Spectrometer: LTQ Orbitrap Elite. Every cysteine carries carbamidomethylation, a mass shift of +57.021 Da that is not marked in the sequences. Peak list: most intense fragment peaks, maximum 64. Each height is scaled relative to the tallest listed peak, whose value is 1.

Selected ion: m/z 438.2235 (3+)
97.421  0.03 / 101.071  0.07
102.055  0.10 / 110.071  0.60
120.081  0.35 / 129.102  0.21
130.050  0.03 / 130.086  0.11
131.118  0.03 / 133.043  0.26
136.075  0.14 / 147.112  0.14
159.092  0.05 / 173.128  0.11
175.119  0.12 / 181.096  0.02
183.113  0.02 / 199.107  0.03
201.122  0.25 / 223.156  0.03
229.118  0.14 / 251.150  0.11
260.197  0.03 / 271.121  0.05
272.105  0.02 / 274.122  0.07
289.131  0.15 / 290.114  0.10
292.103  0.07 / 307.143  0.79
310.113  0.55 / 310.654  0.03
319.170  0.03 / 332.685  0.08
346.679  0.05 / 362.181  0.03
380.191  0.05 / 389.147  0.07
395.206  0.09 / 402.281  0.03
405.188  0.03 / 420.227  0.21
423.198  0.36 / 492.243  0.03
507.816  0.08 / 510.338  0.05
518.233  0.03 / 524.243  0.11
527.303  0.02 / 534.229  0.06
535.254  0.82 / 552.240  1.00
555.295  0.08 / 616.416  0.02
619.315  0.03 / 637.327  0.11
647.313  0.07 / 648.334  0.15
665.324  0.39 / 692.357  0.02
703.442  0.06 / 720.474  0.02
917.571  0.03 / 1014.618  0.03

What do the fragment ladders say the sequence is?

With a charge of 3+, the precursor at m/z 438.2235 amounts to 1311.649 Da as a neutral molecule.

Take water plus a proton (19.018) as the start and read the y series from the C-terminus:
y1 147.112: +128.094 = K
y2 307.143: +160.031 = C(+57.02)
y3 420.227: +113.084 = L/I
y4 535.254: +115.027 = D
y5 648.334: +113.080 = L/I
Delta mass, final y ion to intact peptide (MH+): 664.32 = a gap, left open

b ladder as read from the N-terminus, with a proton (1.007) as the base:
b(n) 310.113: +309.106 = a gap, left open
b(n) 423.198: +113.085 = L/I
b(n) 552.240: +129.042 = E
b(n) 665.324: +113.084 = L/I

Putting the steps together: (309.106 Da)LELLDLCK. This is not a full sequence. I and L are not distinguished.

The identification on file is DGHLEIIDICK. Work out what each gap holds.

The gap of 309.106 is DGH, calculated 309.107.
Peptide mass: 1311.649 Da (calculated).

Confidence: very high, 99%
What each peak is:
- immonium E, 102.06
- immonium H, 110.07
- y1-H2O, 129.10
- y1-NH3, 130.09
- immonium C(cam), 133.04
- y1, 147.11
- internal-ID-CO, 201.12
- internal-HL-CO, 223.16
- internal-ID, 229.12
- internal-HL, 251.15
- internal-IC, 274.12
- y2-H2O, 289.13
- y2-NH3, 290.11
- b3-H2O, 292.10
- y2, 307.14
- b3, 310.11
- internal-HLE-H2O, 362.18
- internal-HLE, 380.19
- internal-DIC, 389.15
- a4, 395.21
- b4-H2O, 405.19
- y3, 420.23
- b4, 423.20
- a5, 524.24
- b5-H2O, 534.23
- y4, 535.25
- b5, 552.24
- a6, 637.33
- b6-H2O, 647.31
- y5, 648.33
- b6, 665.32